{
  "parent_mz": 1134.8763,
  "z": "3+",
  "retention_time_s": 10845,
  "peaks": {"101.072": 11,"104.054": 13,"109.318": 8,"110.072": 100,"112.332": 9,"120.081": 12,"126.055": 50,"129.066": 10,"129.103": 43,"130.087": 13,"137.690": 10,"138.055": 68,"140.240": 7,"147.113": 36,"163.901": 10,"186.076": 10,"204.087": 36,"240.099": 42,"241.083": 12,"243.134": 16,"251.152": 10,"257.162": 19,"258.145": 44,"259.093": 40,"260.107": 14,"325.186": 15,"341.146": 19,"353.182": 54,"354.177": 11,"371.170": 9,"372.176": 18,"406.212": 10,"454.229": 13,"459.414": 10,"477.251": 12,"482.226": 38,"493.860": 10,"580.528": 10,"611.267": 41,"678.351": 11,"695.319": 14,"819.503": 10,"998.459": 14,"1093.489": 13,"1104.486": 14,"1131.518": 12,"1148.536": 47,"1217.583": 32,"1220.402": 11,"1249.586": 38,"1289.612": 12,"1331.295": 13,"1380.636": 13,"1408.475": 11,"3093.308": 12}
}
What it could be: {"[Gln->pyro-Glu]-QQIEELENHLATQANNSHITPQDLSMAMQK": "probable"}
Monoisotopic mass: 3401.5980 Da; Explained intensity: 66%; Protein match: Nucleoporin p58/p45 (NUP58, Q9BVL2); Neutral mass: 3401.607 Da; Order not shown by the fragments: Q1-Q2, L6-H9, A11-I19, P21-L24, S25-M26, M28-Q29
Fragment annotation: [(147.113, "y1 +K"), (406.212, "y3 +MQ"), (477.251, "y4 +A"), (695.319, "y6 +SM"), (1148.536, "y10"), (1249.586, "y11 +T"), (240.099, "b2 +[Gln->pyro-Glu]-QQ"), (353.182, "b3 +I"), (482.226, "b4 +E"), (611.267, "b5 +E"), (1104.486, "b9"), (1217.583, "b10 +L"), (129.103, "y1-H2O"), (130.087, "y1-NH3"), (257.162, "y2-H2O"), (258.145, "y2-NH3"), (1131.518, "y10-NH3"), (325.186, "a3"), (454.229, "a4"), (241.083, "internal EE-H2O"), (243.134, "internal IE"), (251.152, "internal HL"), (259.093, "internal EE"), (260.107, "internal MQ"), (341.146, "internal PQD"), (372.176, "internal IEE"), (101.072, "Imm-Q"), (104.054, "Imm-M"), (110.072, "Imm-H")]

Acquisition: This sample is of Homo sapiens origin. Sample details: strain: primary human umbilical vein endothelial cells (HUVEC); material: cells; extract: nuclear protein fraction; treatment: untreated control; method: Q Exactive, data-dependent label-free. Digestion protease: trypsin. The method of fragmentation was HCD.